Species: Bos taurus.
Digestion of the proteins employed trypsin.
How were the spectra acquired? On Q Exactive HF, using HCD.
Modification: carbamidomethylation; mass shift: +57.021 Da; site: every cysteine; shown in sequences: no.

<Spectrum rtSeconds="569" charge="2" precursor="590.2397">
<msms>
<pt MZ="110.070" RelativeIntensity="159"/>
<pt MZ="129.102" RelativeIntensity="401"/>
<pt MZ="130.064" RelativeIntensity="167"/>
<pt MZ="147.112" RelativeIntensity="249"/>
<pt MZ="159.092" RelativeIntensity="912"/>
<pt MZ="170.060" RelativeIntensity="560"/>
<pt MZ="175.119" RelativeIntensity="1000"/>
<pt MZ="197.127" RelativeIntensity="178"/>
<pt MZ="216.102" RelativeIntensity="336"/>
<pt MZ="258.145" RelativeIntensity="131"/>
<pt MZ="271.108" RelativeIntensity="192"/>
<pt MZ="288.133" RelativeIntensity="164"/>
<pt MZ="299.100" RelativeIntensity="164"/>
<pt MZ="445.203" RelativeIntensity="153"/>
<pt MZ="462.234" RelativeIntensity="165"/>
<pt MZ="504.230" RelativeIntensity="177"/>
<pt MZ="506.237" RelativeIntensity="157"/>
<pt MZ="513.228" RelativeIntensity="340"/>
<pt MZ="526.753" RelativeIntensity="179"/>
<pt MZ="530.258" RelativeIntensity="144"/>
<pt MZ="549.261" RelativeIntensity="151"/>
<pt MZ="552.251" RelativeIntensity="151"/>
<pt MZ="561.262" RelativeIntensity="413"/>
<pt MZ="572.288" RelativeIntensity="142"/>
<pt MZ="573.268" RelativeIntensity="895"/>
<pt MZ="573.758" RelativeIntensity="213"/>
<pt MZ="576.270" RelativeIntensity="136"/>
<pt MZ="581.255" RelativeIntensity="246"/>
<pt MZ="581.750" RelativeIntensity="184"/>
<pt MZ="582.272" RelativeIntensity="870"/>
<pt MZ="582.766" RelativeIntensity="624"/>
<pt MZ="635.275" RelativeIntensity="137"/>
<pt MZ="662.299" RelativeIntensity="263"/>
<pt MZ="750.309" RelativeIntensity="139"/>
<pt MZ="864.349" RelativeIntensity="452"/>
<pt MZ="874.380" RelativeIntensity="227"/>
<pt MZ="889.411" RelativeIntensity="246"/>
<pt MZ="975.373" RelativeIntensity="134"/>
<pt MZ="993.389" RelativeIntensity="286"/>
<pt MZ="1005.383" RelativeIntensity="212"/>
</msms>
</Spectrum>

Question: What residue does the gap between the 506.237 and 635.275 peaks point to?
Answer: Spacing 129.038 -> glutamate (E), residue mass 129.043.

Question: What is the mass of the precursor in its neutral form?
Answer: Computed: 1178.465 Da. Method: (m/z − 1.00728) × 2.

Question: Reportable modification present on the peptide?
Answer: The answer is no.

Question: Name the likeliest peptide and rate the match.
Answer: {"WENDECAQK": "99%"}

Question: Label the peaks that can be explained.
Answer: 129.102 = y1-H2O | 147.112 = y1 | 159.092 = Imm-W | 258.145 = y2-NH3 | 288.133 = a2 | 506.237 = y4 | 635.275 = y5 | 750.309 = y6 | 864.349 = y7 | 975.373 = y8-H2O | 993.389 = y8

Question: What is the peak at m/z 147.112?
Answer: That peak, m/z 147.112, is y1: the last residue (K), charge 1+.